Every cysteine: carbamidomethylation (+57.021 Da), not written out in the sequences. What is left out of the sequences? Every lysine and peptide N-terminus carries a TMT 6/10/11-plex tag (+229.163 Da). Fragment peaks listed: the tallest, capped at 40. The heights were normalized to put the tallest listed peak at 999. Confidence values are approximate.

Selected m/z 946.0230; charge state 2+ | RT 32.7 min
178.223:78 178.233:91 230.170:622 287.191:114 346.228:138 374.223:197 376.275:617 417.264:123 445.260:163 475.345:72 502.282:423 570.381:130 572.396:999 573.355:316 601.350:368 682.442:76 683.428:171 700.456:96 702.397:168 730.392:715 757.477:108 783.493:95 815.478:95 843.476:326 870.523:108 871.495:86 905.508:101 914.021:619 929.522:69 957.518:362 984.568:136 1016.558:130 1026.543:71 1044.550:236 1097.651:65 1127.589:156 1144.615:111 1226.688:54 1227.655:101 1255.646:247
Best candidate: GSAGVELNSM(+15.99)QPVK
Confidence in the match: 0.99
Molecular formula: C75[13C]8H141N19[15N]2O26S; Error: +1.5 ppm; Matched intensity: 92%; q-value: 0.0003; From protein: Solute carrier family 2, facilitated glucose transporter member 3 (Slc2a3, Q07647); Location: 474-487; Organism: Rattus norvegicus
Labelled peaks: 376.275 = y1 | 475.345 = y2 | 572.396 = y3 | 700.456 = y4 | 287.191 = b1 | 374.223 = b2 | 445.260 = b3 | 502.282 = b4 | 601.350 = b5 | 730.392 = b6 | 843.476 = b7 | 957.518 = b8 | 1044.550 = b9 | 682.442 = y4-H2O | 683.428 = y4-NH3 | 783.493 = y5-CH4SO | 870.523 = y6-CH4SO | 984.568 = y7-CH4SO | 1097.651 = y8-CH4SO | 1144.615 = y8-NH3 | 1226.688 = y9-CH4SO | 1026.543 = b9-H2O | 1127.589 = b10-CH4SO | 1255.646 = b11-CH4SO | 346.228 = a2 | 417.264 = a3 | 573.355 = a5 | 702.397 = a6 | 815.478 = a7 | 929.522 = a8 | 1016.558 = a9 | 914.021 = p-CH4SO++ | 230.170 = cleaved tag

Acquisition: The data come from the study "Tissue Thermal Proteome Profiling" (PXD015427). Sample from Rattus norvegicus. The sample was digested using trypsin. Acquisition details: instrument Q Exactive, fragmentation HCD.